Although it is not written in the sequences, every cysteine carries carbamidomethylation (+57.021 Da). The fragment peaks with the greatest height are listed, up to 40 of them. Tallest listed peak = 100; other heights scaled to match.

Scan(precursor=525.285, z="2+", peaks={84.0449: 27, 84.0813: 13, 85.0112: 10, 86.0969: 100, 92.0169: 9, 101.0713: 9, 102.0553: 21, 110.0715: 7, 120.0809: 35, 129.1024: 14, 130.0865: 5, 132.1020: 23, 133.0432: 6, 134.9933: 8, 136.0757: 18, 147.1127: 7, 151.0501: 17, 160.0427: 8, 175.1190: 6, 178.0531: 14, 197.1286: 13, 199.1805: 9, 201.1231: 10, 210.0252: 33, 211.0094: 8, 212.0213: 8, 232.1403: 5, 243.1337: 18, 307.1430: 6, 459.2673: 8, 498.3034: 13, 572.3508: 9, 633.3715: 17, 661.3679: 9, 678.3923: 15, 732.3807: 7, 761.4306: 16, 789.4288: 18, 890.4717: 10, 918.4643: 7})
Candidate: LLRDYQEL
Confidence: 98%
Formula: C47H76N12O15
Monoisotopic mass: 1048.5553 Da
Explained intensity: 53%
Bond coverage: 4 of 7
Order not shown by the fragments: L1-D4
Marked peaks: 84.0449 imm. E-H2O; 86.0969 imm. L/I; 101.0713 imm. Q; 102.0553 imm. E; 132.1020 y1+; 136.0757 imm. Y; 199.1805 a2+; 243.1337 y2-H2O+; 498.3034 b4+; 633.3715 a5+; 661.3679 b5+; 761.4306 a6+; 789.4288 b6+; 890.4717 a7+; 918.4643 b7+

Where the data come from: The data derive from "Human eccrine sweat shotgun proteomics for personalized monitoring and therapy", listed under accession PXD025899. Sample from Homo sapiens. Recorded for this sample: material: eccrine sweat; clinical group: healthy. The protein sample was treated with trypsin for digestion. Tandem mass spectra were obtained on Q Exactive Plus. The software merged each recognised isotope cluster into one peak at charge 1.